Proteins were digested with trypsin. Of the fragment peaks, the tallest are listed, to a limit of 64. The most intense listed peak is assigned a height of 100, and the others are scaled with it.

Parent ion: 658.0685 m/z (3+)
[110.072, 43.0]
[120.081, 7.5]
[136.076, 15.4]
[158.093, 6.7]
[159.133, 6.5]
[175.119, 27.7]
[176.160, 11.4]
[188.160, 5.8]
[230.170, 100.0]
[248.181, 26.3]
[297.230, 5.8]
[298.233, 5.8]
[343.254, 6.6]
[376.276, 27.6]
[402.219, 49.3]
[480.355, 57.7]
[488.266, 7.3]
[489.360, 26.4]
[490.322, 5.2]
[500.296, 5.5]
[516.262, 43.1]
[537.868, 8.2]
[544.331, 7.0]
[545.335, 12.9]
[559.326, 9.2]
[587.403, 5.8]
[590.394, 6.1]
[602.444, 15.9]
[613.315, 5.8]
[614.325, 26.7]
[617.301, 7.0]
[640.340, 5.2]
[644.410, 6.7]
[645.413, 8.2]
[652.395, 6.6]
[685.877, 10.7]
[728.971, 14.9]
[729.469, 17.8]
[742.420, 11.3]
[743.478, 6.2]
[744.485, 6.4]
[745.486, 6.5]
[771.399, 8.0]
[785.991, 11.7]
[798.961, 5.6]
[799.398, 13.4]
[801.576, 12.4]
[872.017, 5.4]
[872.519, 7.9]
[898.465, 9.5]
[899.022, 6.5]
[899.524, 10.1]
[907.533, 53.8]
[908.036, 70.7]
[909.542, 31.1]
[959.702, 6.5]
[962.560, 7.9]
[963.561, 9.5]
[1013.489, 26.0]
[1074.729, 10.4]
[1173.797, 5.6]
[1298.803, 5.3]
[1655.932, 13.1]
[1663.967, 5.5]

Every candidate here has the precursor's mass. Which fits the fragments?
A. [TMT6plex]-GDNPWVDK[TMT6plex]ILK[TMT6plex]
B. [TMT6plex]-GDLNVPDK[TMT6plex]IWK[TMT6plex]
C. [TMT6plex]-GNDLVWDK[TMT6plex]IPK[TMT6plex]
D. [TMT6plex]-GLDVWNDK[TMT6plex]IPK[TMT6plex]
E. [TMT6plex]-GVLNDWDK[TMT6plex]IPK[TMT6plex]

Answer: A
The counts of b and y ions that match are 20 for A, 4 for B, 4 for C, 2 for D and 2 for E.

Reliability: firm, 99%
Annotated peaks: 230.170 = whole tag | 480.355 = y_4++ | 402.219 = b_2 | 516.262 = b_3 | 376.276 = y_1 | 489.360 = y_2 | 1013.489 = b_7 | 729.469 = y_8++ isotope | 602.444 = y_3 | 728.971 = y_8++ | 799.398 = b_5 | 785.991 = y_9++ | 742.420 = b_9++ | 685.877 = b_8++ | 1074.729 = y_5 | 898.465 = b_6 | 537.868 = y_5++ | 771.399 = a_5 | 488.266 = a_3 | 652.395 = parent-NH3+++ | 959.702 = y_4 | 613.315 = b_4 | 587.403 = y_6++ | 1173.797 = y_6 | 798.961 = b_10++